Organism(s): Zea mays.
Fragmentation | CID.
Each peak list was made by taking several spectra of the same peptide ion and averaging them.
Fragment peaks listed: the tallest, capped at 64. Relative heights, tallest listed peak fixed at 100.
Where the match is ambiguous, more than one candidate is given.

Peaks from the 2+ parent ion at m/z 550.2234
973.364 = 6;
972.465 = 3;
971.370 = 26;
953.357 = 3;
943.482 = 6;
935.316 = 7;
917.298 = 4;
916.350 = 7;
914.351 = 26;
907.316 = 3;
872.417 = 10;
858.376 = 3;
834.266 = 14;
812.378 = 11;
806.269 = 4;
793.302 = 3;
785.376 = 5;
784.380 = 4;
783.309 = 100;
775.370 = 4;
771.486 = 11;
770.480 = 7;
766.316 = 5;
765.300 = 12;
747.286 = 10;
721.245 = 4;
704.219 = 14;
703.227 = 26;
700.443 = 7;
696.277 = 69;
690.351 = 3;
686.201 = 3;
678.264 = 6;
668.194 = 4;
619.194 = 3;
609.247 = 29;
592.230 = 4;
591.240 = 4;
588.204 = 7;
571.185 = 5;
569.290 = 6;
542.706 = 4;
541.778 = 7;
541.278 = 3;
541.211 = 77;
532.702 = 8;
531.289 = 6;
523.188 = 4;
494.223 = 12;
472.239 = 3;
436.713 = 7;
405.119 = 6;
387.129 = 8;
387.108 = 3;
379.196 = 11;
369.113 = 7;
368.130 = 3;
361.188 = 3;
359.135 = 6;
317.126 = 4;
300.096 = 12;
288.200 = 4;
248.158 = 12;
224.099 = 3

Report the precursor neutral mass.
With 1.00728 as the proton mass, (m/z − 1.00728) × 2 = 1098.432 Da.

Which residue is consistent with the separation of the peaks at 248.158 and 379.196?
The gap is 131.038, which matches methionine (M), residue mass 131.040.

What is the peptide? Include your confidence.
  QGMSSDDMTK, very strong, 99%

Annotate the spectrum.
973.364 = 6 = ?;
972.465 = 3 = ?;
971.370 = 26 = y9;
953.357 = 3 = ?;
943.482 = 6 = ?;
935.316 = 7 = b9-H2O;
917.298 = 4 = ?;
916.350 = 7 = ?;
914.351 = 26 = y8;
907.316 = 3 = ?;
872.417 = 10 = ?;
858.376 = 3 = ?;
834.266 = 14 = b8-H2O;
812.378 = 11 = ?;
806.269 = 4 = ?;
793.302 = 3 = ?;
785.376 = 5 = ?;
784.380 = 4 = ?;
783.309 = 100 = y7;
775.370 = 4 = ?;
771.486 = 11 = ?;
770.480 = 7 = ?;
766.316 = 5 = y7-H2O M+1;
765.300 = 12 = y7-H2O;
747.286 = 10 = ?;
721.245 = 4 = b7;
704.219 = 14 = b7-NH3;
703.227 = 26 = b7-H2O;
700.443 = 7 = ?;
696.277 = 69 = y6;
690.351 = 3 = ?;
686.201 = 3 = ?;
678.264 = 6 = y6-H2O;
668.194 = 4 = ?;
619.194 = 3 = ?;
609.247 = 29 = y5;
592.230 = 4 = y5-NH3;
591.240 = 4 = y5-H2O;
588.204 = 7 = b6-H2O;
571.185 = 5 = ?;
569.290 = 6 = ?;
542.706 = 4 = ?;
541.778 = 7 = ?;
541.278 = 3 = ?;
541.211 = 77 = parent-H2O++;
532.702 = 8 = ?;
531.289 = 6 = ?;
523.188 = 4 = ?;
494.223 = 12 = y4;
472.239 = 3 = ?;
436.713 = 7 = ?;
405.119 = 6 = internal-SSDD;
387.129 = 8 = b4-NH3;
387.108 = 3 = ?;
379.196 = 11 = y3;
369.113 = 7 = ?;
368.130 = 3 = ?;
361.188 = 3 = y3-H2O;
359.135 = 6 = ?;
317.126 = 4 = b3;
300.096 = 12 = b3-NH3;
288.200 = 4 = ?;
248.158 = 12 = y2;
224.099 = 3 = ?

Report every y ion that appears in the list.
y2, y3, y4, y5, y6, y7, y8 and y9.

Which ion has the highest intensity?
m/z 783.309 represents y7, namely the last 7 residues (SSDDMTK), charge 1+.

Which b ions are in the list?
b3 and b7.